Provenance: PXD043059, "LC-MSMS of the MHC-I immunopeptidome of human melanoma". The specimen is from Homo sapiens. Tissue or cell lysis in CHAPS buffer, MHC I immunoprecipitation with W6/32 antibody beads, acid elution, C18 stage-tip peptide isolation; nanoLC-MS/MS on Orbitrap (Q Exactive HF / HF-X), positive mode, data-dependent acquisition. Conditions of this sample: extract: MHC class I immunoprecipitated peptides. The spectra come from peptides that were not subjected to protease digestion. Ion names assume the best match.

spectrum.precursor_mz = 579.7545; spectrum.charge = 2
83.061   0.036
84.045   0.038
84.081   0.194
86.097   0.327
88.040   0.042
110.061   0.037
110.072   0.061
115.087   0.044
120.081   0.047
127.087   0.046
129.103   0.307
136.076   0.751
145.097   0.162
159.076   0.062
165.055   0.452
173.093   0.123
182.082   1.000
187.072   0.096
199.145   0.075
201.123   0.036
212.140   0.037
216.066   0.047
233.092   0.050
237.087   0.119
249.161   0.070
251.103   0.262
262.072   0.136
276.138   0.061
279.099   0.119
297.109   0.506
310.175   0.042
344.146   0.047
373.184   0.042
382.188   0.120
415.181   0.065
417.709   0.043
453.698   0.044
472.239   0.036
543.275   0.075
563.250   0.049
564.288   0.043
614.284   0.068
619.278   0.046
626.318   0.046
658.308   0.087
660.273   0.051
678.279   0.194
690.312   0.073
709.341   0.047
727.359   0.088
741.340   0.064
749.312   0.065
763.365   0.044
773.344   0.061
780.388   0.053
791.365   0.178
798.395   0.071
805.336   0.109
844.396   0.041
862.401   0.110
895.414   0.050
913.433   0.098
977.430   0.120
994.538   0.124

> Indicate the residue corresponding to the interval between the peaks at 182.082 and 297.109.
That is a gap of 115.027, so it matches aspartate (D) (residue mass 115.027).

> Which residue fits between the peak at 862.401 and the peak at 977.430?
The step is 115.029; aspartate (D) has residue mass 115.027 and matches it.

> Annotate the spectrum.
182.082 = y(1), 297.109 = y(2), 173.093 = b(2), 563.250 = b(5), 678.279 = b(6), 791.365 = b(7), 862.401 = b(8), 977.430 = b(9), 279.099 = y(2)-H2O, 614.284 = b(6)-CH4SO, 660.273 = b(6)-H2O, 844.396 = b(8)-H2O, 913.433 = b(9)-CH4SO, 145.097 = a(2), 763.365 = a(7), 159.076 = int(AD-CO), 187.072 = int(AD), 276.138 = int(M[+15.9949]K), 344.146 = int(DDL), 415.181 = int(DDLA), 472.239 = int(KDDL), 84.081 = Imm-K-NH3, 86.097 = Imm-L/I, 88.040 = Imm-D, 136.076 = Imm-Y

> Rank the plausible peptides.
ATM[+15.9949]KDDLADY
Posterior probability: 99%

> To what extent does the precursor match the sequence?
Expected m/z 579.7528; deviation +2.9 ppm.

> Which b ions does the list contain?
b2, b5, b6, b7, b8 and b9.

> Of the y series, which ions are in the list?
y1 and y2.

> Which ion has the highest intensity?
m/z 182.082 is identified as y(1), representing the last residue (Y), charge 1+.